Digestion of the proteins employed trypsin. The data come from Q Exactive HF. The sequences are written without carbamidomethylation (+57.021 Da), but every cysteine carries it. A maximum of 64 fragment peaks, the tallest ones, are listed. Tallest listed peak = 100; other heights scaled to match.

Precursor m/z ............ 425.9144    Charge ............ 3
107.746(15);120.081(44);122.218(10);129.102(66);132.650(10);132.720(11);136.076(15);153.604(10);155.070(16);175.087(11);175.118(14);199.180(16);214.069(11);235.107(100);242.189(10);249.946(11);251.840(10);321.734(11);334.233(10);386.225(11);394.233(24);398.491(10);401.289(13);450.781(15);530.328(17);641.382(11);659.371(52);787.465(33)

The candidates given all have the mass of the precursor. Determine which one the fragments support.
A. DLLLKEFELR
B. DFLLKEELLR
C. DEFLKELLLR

Choice B (DFLLKEELLR).

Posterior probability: 0.99
Identified fragments:
- 120.081: imm. F
- 175.118: y1
- 235.107: a2
- 394.233: y6 2+
- 401.289: y3
- 450.781: y7 2+
- 530.328: y4
- 659.371: y5
- 787.465: y6